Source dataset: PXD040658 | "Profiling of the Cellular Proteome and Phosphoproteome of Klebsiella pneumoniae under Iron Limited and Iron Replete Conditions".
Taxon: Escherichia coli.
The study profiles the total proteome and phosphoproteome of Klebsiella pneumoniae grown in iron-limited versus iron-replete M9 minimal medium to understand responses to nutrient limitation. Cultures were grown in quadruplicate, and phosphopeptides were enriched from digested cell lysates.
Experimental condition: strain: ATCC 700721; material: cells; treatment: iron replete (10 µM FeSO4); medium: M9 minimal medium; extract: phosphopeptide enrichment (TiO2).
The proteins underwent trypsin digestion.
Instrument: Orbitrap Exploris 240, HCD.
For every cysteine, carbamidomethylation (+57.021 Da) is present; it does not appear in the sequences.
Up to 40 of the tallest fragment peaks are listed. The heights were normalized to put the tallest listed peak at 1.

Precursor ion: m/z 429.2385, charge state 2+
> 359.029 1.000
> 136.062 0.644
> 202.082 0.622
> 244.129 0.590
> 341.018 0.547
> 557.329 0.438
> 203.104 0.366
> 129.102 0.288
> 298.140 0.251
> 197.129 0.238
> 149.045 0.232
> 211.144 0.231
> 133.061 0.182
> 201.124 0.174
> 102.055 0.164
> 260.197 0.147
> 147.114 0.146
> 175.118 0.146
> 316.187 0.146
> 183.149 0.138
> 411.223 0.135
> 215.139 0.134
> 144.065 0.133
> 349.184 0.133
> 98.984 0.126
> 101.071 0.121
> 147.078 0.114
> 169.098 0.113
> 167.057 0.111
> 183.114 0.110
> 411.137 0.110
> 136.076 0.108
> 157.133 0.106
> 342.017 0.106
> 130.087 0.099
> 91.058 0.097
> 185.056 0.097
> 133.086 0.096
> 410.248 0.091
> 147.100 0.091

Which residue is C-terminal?
K, lysine.

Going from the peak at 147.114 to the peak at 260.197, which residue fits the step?
That is a gap of 113.083, so it matches leucine or isoleucine (L/I) (residue mass 113.084).

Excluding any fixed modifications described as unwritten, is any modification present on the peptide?
No, there is none to report.

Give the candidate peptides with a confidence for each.
- SNVPAELK | fairly high

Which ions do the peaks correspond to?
{"102.055": "immonium E", "129.102": "y1-H2O+", "130.087": "y1-NH3+", "147.114": "y1+", "185.056": "b2-NH3+", "202.082": "b2+", "260.197": "y2+", "557.329": "y5+"}

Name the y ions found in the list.
y1, y2 and y5.

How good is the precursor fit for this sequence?
Calc. m/z 429.2400, error -3.5 ppm.